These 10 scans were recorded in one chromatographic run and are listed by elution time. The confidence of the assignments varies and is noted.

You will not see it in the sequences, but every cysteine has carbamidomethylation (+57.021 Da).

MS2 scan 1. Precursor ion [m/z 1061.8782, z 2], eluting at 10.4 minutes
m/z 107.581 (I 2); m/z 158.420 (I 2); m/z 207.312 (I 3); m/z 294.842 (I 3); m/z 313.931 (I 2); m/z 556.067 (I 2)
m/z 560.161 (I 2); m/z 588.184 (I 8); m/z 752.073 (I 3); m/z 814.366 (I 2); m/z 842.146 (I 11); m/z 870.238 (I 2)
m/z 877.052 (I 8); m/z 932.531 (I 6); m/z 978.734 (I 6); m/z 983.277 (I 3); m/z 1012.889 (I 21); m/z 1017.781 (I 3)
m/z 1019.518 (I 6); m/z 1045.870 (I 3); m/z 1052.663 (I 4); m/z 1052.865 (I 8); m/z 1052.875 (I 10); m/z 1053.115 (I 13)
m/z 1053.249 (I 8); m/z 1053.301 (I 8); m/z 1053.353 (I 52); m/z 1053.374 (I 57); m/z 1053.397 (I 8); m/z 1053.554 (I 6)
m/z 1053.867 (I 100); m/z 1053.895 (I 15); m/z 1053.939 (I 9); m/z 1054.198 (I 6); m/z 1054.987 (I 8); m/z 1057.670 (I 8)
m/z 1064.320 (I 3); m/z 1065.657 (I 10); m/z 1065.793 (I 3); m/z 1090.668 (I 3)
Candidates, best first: none found

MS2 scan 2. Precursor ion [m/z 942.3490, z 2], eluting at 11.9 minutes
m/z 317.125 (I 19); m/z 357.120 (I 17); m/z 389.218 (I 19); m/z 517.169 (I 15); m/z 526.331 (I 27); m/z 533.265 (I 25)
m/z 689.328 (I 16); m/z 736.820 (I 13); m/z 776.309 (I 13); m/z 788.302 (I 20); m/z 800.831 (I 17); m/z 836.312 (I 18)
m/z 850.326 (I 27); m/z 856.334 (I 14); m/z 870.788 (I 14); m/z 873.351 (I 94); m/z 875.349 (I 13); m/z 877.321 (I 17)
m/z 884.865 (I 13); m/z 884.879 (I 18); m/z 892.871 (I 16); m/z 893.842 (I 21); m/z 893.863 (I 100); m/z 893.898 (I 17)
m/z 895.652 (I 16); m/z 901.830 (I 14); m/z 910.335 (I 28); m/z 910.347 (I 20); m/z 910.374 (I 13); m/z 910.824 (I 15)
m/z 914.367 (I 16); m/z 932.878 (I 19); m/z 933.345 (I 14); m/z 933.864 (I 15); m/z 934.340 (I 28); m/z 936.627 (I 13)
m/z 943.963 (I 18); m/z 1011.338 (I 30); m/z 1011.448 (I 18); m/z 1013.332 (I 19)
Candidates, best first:
1) MGGGGAM[Oxidation]NM[Oxidation]GDPY[Phospho]GSGGQK (prob. 40%)
2) M[Oxidation]GGGGAMNM[Oxidation]GDPY[Phospho]GSGGQK (prob. 10%)
3) M[Oxidation]GGGGAM[Oxidation]NMGDPY[Phospho]GSGGQK (prob. 10%)
Interpreted peaks (first sequence):
389.218	y4
533.265	y6
776.309	y7
856.334	y8-NH3
873.351	y8
910.347	p-CH4SO++
933.345	p-H2O++
1011.338	b11

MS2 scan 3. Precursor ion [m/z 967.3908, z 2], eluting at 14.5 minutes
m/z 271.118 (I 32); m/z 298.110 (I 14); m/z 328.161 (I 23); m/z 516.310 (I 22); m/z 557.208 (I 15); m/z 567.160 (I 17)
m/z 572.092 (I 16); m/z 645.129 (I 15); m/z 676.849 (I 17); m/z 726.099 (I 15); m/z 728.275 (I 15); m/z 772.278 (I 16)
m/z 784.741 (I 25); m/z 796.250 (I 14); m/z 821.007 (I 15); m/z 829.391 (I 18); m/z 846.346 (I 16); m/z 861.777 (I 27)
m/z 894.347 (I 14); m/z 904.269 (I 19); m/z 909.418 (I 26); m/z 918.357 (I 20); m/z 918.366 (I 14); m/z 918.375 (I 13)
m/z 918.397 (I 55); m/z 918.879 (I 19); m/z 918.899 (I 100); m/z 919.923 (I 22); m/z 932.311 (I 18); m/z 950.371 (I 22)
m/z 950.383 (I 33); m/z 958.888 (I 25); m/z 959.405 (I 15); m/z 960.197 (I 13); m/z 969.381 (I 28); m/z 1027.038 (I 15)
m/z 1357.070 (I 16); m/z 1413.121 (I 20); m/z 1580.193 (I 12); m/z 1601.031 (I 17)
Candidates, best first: no reliable match

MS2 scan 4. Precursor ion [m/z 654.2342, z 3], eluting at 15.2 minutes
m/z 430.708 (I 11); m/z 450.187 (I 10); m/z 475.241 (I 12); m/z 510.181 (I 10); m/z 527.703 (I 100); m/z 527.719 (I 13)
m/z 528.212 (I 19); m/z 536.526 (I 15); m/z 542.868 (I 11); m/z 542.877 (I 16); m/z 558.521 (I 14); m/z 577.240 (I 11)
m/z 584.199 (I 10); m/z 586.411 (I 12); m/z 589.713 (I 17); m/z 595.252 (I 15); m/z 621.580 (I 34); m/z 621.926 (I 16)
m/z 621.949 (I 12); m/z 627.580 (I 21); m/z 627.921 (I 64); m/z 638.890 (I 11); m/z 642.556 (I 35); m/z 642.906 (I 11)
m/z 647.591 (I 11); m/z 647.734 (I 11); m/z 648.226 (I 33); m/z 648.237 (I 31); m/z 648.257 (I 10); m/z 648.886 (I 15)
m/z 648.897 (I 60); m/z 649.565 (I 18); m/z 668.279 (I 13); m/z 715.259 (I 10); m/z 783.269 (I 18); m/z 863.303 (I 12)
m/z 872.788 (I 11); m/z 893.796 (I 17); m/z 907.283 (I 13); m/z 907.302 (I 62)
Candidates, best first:
1) GYDRGY[Phospho]DDRDY[Phospho]YSR (prob. 15%)
2) GY[Phospho]DRGYDDRDY[Phospho]YSR (prob. 15%)
3) GYDRGY[Phospho]DDRDYY[Phospho]SR (prob. 10%)
4) GY[Phospho]DRGYDDRDYY[Phospho]SR (prob. 10%)
Interpreted peaks (first sequence):
527.703	y7++
589.713	b9++
621.580	p-H3PO4+++
648.226	p-H2O+++
783.269	y5
893.796	b13++
907.302	b7

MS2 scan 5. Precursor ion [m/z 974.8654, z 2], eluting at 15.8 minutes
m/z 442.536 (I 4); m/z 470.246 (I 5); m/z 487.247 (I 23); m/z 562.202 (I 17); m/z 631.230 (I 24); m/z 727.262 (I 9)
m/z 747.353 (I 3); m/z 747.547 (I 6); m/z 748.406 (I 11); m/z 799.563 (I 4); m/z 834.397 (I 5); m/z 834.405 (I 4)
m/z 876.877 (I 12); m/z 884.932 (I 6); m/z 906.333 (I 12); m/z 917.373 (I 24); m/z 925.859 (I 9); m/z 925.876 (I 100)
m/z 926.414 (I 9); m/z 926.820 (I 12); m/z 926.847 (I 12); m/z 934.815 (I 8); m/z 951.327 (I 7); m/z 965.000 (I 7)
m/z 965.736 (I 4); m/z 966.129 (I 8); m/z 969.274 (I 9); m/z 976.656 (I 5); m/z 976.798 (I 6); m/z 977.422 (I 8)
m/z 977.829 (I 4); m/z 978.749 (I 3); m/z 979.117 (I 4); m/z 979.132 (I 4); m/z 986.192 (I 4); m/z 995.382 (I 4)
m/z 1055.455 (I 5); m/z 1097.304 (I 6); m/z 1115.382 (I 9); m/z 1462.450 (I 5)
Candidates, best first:
1) HKS[Phospho]ES[Phospho]PCESPYPNEK (prob. 80%)
2) HKSES[Phospho]PCES[Phospho]PYPNEK (prob. 5%)
Interpreted peaks (first sequence):
487.247	y4
562.202	b4
631.230	b5-H3PO4
747.353	y6
834.397	y7
906.333	y14++
925.876	p-H3PO4++
969.274	b7-NH3
1097.304	b8-H2O
1462.450	b11

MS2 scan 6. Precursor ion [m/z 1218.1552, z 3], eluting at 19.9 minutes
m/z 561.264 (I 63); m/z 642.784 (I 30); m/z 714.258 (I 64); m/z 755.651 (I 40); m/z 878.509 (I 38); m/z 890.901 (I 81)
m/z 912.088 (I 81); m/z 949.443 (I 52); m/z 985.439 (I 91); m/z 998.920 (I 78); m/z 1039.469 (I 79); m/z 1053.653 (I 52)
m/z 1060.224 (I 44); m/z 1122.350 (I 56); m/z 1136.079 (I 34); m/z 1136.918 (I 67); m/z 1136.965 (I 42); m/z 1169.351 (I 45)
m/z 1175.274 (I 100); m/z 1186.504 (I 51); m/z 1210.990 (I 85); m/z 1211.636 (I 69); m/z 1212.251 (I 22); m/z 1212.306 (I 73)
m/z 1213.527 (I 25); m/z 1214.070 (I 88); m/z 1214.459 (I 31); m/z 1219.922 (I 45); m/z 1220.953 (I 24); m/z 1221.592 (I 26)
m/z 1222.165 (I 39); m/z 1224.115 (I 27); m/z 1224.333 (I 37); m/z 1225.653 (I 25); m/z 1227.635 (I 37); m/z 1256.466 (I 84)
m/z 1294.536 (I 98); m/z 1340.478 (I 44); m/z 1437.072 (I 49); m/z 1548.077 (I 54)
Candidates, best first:
1) [Gln->pyro-Glu]-QRSDDES[Phospho]PSTSSGSSDADQRDPAAPEPEEQEER (prob. 25%)
2) [Gln->pyro-Glu]-QRSDDESPS[Phospho]TSSGSSDADQRDPAAPEPEEQEER (prob. 5%)
3) [Gln->pyro-Glu]-QRSDDESPSTSSGSS[Phospho]DADQRDPAAPEPEEQEER (prob. 5%)
4) [Gln->pyro-Glu]-QRSDDESPSTS[Phospho]SGSSDADQRDPAAPEPEEQEER (prob. 5%)
Interpreted peaks (first sequence):
561.264	y4
642.784	y11++
714.258	b6
890.901	y15++
1213.527	y10
1294.536	y24++
1340.478	b12

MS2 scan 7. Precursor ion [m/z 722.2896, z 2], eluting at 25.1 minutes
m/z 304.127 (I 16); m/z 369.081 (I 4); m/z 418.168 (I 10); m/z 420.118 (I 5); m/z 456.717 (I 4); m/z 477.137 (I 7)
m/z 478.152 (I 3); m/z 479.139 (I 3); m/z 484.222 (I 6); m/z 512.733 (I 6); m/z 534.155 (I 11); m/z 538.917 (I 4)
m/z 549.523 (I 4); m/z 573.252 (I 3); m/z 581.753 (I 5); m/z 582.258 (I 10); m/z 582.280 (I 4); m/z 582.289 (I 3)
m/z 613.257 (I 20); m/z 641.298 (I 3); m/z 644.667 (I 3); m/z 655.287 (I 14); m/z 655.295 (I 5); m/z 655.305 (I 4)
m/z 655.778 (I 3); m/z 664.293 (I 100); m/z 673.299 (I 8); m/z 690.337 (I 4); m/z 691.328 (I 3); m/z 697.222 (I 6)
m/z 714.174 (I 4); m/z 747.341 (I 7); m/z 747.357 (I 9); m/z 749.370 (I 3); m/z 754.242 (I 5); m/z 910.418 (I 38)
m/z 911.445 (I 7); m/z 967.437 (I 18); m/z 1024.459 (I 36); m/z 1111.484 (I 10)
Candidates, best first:
1) YSS[Phospho]APNAVAFT[Phospho]R (prob. 25%)
2) YS[Phospho]SAPNAVAFT[Phospho]R (prob. 5%)
Interpreted peaks (first sequence):
655.295	y5-H2O
673.299	y5
754.242	b7-NH3

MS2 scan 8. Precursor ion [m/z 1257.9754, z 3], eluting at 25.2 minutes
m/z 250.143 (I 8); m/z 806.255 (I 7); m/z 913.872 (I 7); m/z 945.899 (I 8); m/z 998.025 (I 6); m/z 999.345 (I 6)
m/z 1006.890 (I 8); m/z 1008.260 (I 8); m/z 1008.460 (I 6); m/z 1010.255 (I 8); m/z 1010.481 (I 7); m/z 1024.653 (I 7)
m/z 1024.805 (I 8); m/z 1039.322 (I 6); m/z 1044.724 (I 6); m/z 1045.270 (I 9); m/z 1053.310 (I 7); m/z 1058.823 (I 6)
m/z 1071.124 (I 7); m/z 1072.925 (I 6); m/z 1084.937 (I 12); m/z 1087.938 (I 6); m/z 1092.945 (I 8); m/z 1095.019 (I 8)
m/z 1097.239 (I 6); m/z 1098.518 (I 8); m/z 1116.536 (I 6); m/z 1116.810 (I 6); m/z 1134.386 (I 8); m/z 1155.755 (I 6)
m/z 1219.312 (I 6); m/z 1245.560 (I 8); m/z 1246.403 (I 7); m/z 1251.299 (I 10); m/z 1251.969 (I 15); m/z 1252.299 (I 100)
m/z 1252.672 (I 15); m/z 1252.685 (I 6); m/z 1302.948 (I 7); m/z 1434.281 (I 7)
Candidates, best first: unassigned

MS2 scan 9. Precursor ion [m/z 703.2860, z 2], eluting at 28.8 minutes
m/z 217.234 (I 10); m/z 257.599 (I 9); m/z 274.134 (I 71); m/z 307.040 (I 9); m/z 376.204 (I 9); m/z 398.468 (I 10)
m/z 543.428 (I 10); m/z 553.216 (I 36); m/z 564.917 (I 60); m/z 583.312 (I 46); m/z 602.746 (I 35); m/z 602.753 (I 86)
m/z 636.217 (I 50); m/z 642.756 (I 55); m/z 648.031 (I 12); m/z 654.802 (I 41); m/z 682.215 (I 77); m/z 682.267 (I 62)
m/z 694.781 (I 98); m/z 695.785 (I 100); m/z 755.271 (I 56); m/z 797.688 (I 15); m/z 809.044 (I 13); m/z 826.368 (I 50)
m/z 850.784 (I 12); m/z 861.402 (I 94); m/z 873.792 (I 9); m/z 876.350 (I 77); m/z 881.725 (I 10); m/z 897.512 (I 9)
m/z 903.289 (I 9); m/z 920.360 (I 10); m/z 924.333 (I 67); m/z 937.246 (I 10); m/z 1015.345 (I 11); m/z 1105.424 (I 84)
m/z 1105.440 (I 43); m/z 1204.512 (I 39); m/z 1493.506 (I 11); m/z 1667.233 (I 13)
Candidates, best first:
1) DSVY[Phospho]HIECFR (prob. 55%)
2) DS[Phospho]VYHIECFR (prob. 35%)
Interpreted peaks (first sequence):
682.215	b5
694.781	p-NH3++
861.402	y6
924.333	b7

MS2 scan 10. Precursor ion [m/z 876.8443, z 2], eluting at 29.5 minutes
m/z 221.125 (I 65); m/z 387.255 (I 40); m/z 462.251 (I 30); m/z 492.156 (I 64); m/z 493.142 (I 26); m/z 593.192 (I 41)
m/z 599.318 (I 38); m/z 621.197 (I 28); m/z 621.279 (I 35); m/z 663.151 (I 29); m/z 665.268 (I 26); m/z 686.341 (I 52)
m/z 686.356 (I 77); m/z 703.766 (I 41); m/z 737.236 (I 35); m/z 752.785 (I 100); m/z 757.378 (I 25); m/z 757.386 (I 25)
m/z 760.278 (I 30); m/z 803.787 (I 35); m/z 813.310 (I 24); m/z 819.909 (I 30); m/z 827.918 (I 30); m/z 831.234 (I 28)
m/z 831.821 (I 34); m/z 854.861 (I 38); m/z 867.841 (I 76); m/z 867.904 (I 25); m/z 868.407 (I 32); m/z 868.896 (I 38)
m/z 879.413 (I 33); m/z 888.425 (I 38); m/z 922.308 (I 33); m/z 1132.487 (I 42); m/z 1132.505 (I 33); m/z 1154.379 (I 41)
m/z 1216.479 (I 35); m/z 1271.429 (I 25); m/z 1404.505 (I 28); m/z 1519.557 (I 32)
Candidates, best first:
1) TFY[Phospho]EDEMASHLDSK (prob. 99%)
Interpreted peaks:
221.125	a2
462.251	y4
492.156	b3
599.318	y5
621.197	b4
686.341	y6
752.785	y12++
757.386	y7
760.278	b12++
803.787	b13++
867.841	p-H2O++
888.425	y8
1132.487	y10
1154.379	b9
1404.505	b11
1519.557	b12

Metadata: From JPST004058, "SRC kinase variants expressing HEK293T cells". Sample organism: Homo sapiens. The proteins underwent trypsin digestion.